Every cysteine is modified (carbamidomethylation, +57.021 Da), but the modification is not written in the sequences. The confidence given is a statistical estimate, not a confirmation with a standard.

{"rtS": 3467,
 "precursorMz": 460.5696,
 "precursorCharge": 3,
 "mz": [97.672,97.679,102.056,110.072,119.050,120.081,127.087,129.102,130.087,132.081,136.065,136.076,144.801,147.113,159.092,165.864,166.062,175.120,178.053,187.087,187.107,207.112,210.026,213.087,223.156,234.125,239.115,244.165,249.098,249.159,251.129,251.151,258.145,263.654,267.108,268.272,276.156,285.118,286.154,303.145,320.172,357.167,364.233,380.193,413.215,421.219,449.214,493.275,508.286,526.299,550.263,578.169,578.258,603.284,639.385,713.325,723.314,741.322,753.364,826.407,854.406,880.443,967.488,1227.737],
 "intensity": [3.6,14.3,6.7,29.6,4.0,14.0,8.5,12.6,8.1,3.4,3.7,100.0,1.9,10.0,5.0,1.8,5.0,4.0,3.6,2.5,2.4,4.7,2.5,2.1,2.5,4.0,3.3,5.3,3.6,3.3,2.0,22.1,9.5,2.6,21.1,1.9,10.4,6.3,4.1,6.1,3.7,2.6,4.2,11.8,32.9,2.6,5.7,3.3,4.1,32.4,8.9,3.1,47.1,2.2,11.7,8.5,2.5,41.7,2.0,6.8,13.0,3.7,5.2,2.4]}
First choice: YREEYLLHEK (prob. 0.99)
Elemental formula: C63H94N16O19
Theoretical neutral mass: 1378.6881 Da
Precursor mass error: -0.8 ppm
Bond coverage: 8 of 9
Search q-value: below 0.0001
From protein: Uncharacterized protein (LtaPh_3432800, A0A640KTP6)
Protein positions: 116-125
Organism: Leishmania tarentolae
Measured neutral mass: 1378.687 Da
Fragment matches:
147.11,y(1)
276.16,y(2)
413.22,y(3)
207.11,y(3)++
526.30,y(4)
263.65,y(4)++
639.39,y(5)
320.17,b(2)
449.21,b(3)
578.26,b(4)
741.32,b(5)
854.41,b(6)
967.49,b(7)
129.10,y(1)-H2O
130.09,y(1)-NH3
258.15,y(2)-H2O
508.29,y(4)-H2O
303.15,b(2)-NH3
723.31,b(5)-H2O
421.22,a(3)
550.26,a(4)
713.33,a(5)
826.41,a(6)
223.16,internal LH-CO
239.12,internal HE-CO
249.10,internal HE-H2O
251.15,internal LH
267.11,internal HE
364.23,internal LLH
380.19,internal LHE
493.28,internal LLHE
102.06,imm. E
110.07,imm. H
136.08,imm. Y

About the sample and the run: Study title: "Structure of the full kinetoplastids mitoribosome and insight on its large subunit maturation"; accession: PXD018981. Species listed for the study: Leishmania tarentolae and Trypanosoma cruzi cruzi. Enzymatic digestion was performed using trypsin. Spectra were acquired by HCD fragmentation; the instrument was Q Exactive.